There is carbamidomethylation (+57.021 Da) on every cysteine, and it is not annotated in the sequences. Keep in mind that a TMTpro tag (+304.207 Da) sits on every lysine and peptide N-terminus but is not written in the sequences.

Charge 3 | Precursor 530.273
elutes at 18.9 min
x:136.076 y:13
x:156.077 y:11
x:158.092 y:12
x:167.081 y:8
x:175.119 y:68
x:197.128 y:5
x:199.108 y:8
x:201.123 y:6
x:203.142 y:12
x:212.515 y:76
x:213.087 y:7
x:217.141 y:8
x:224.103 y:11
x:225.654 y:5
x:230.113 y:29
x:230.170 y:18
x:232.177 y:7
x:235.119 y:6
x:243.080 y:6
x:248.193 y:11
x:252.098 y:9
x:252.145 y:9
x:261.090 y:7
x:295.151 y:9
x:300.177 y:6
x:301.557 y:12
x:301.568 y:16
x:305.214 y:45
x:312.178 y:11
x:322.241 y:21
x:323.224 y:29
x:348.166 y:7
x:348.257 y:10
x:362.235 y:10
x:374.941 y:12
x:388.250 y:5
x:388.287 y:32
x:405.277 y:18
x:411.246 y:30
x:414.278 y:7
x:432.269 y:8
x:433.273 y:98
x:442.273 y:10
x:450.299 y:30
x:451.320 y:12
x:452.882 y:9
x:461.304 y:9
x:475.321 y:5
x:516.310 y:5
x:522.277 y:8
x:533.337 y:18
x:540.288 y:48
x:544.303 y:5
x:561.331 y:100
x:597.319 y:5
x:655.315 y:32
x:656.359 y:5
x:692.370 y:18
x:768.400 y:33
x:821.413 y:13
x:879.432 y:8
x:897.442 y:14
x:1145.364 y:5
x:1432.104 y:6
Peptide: QQMELDEVHR
Confidence: 99%
Next best: n/a
PTMs: only the fixed ones
Elemental formula: C60[13C]7H110N18[15N]2O22S
Monoisotopic mass: 1587.8000 Da
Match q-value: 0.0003
Protein: 5-azacytidine induced gene 1 (Predicted), isoform CRA_a (Cep131, A6HLA8)
Order not shown by the fragments: none
Ion assignments:
158.09 → y1-NH3
175.12 → y1
243.08 → int. ME-H2O
261.09 → int. ME
295.15 → y2-NH3
305.21 → tag ion
312.18 → y2
405.28 → a1
411.25 → y3
433.27 → b1
522.28 → y4-H2O
533.34 → a2
540.29 → y4
544.30 → b2-NH3
561.33 → b2
655.32 → y5
692.37 → b3
768.40 → y6
821.41 → b4
879.43 → y7-H2O
897.44 → y7

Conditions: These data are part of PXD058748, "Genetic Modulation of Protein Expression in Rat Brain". Source organism: Rattus norvegicus. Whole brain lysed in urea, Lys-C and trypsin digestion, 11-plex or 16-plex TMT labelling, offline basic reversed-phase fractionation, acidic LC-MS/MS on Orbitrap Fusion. The sample: material: whole brain. The peptides result from digestion with trypsin. The peptide ions were fragmented by HCD; the mass spectrometer was Orbitrap Fusion.